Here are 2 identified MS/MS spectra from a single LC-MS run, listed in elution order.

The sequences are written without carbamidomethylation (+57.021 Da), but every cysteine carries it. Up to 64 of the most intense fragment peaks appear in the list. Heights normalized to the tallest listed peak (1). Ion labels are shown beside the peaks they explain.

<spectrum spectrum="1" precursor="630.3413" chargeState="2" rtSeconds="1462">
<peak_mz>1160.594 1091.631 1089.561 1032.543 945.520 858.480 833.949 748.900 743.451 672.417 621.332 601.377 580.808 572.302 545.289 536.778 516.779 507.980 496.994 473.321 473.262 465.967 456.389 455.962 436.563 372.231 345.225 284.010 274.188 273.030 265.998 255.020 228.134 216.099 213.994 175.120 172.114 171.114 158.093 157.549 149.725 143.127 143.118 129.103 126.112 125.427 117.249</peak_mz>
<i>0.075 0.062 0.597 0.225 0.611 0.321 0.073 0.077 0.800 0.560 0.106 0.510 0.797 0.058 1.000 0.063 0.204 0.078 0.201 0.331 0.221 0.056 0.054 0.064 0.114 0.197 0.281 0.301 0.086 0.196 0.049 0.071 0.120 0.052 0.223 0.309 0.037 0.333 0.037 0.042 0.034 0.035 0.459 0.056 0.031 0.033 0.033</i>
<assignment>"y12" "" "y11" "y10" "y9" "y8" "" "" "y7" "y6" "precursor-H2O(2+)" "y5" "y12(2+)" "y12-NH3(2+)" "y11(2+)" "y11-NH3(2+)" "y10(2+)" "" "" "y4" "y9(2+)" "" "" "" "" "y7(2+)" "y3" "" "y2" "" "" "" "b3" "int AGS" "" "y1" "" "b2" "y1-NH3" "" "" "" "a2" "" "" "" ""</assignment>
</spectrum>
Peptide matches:
* VAGSSDAAQKAVR - 0.99
PTMs: none | Calculated monoisotopic mass: 1258.6630 Da | Error: +4.0 ppm | Protein: Putative hydrolase DDAH2 (DDAH2, O95865) | Taxon: Homo sapiens

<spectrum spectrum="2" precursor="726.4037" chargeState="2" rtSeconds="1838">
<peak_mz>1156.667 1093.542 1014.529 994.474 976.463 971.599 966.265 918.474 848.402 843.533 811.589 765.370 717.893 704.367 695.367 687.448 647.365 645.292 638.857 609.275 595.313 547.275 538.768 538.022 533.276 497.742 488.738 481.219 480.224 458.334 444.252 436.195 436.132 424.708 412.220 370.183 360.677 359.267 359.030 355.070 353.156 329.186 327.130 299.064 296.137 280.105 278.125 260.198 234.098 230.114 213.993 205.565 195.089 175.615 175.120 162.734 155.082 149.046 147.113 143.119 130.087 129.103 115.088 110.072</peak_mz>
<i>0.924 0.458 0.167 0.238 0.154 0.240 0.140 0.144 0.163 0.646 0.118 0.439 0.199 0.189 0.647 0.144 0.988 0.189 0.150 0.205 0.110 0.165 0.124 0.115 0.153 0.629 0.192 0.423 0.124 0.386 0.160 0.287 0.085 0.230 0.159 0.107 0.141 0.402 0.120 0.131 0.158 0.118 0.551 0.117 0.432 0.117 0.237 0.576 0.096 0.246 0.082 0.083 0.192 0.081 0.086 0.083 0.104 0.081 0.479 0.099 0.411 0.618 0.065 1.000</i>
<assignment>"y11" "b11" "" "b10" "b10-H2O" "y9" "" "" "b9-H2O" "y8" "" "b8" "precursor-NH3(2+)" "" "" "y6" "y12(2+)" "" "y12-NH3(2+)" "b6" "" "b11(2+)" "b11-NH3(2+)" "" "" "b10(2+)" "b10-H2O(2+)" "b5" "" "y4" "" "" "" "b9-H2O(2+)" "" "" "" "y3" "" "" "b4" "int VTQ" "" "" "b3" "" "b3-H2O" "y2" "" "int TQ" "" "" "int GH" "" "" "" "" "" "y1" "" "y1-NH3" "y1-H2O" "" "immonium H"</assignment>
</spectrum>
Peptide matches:
* TGHGQQGVTQVVLK - 0.99
PTMs: none | Calculated monoisotopic mass: 1450.7892 Da | Error: +2.5 ppm | Protein: Host cell factor 1 (HCFC1, P51610) | Taxon: Homo sapiens

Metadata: Sample origin: Homo sapiens. Fragment ions were generated by HCD.